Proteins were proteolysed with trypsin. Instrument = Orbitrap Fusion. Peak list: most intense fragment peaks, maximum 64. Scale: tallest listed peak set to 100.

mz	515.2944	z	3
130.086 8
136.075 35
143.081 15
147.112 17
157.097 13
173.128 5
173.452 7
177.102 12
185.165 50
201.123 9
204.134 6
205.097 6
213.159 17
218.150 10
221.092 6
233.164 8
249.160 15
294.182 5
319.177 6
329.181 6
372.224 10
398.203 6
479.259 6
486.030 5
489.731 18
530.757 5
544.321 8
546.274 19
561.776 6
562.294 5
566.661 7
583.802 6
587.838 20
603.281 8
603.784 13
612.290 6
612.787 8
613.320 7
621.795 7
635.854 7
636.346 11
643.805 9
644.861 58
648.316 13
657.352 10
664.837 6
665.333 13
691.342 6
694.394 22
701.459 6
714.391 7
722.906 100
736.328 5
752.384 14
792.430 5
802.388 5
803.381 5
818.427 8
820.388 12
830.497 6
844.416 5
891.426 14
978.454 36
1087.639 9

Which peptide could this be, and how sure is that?
VGVNSGSLEKEILAK
Conf.: high

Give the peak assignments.
y1-NH3+ = 130.086; y1+ = 147.112; b2+ = 157.097; y2-NH3+ = 201.123; y2+ = 218.150; y10++ = 544.321; y11++ = 587.838; y12-H2O++ = 635.854; y12-NH3++ = 636.346; y12++ = 644.861; y13++ = 694.394; y6+ = 701.459; y14++ = 722.906; y7+ = 830.497; y10+ = 1087.639